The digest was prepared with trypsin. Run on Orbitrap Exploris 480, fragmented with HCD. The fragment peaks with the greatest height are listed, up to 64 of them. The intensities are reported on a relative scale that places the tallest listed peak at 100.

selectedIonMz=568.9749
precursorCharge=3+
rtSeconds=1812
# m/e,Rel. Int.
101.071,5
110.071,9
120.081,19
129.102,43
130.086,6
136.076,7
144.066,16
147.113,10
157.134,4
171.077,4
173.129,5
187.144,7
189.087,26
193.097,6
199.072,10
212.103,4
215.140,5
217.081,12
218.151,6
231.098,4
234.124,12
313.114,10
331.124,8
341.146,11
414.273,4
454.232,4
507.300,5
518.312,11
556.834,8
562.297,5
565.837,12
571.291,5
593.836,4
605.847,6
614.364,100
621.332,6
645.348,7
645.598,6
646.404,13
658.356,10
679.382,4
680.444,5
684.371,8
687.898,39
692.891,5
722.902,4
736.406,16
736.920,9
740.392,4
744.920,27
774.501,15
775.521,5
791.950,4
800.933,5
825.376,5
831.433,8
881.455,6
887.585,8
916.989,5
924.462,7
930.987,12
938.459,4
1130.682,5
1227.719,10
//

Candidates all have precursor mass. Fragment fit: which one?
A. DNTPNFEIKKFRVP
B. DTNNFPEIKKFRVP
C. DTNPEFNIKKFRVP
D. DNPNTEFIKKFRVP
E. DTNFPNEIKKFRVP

The answer is DTNFPNEIKKFRVP, option E.

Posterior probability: 0.99
What each peak is:
120.081,immonium F
189.087,a2
199.072,b2-18
212.103,int. PN
215.140,y2
217.081,b2
313.114,b3-18
331.124,b3
341.146,int. PNE
454.232,int. PNEI
518.312,y4
556.834,y9-18^2+
565.837,y9^2+
605.847,y10-17^2+
614.364,y10^2+
646.404,y5
679.382,y11-17^2+
687.898,y11^2+
736.406,y12-17^2+
744.920,y12^2+
774.501,y6
887.585,y7
1130.682,y9
1227.719,y10